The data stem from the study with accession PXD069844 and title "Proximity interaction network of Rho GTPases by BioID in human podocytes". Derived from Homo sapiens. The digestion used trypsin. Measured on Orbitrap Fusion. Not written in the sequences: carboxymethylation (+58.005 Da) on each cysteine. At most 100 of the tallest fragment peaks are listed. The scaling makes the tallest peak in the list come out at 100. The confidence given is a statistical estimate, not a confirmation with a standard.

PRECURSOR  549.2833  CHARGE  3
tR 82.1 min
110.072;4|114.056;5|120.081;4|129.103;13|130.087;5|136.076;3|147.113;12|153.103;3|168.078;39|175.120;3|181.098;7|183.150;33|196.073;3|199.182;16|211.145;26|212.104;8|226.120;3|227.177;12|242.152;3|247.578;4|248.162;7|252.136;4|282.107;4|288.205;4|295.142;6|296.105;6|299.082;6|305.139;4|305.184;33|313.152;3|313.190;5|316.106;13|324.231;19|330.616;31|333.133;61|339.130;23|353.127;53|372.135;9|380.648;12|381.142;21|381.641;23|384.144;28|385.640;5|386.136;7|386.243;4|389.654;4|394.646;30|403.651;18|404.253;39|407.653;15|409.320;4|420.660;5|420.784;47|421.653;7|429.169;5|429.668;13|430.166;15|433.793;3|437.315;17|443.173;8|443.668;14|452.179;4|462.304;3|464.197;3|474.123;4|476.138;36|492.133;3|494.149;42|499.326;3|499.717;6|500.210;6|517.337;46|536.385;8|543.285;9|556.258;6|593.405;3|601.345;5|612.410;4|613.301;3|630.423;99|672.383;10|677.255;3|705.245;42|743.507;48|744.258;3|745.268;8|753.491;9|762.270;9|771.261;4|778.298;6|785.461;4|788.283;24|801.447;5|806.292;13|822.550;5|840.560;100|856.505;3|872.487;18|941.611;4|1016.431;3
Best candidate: DEETGLCLLPLKEK (moderate, 80%) or DEETGLCLPLLKEK (very weak, 10%)
The order of two neighbouring residues is in doubt.
Neutral mass: 1644.828 Da
Fragment matches, assuming the first: 147.113 (y(1) +K) | 404.253 (y(3) +KE) | 517.337 (y(4) +L) | 840.560 (y(7) +LLP) | 420.784 (y(7)++) | 806.292 (b(7)) | 129.103 (y(1)-H2O) | 130.087 (y(1)-NH3) | 386.243 (y(3)-H2O) | 499.326 (y(4)-H2O) | 822.550 (y(7)-H2O) | 788.283 (b(7)-H2O) | 778.298 (a(7)) | 543.285 (precursor-H2O+++) | 324.231 (internal-LLP) | 437.315 (internal-LLPL)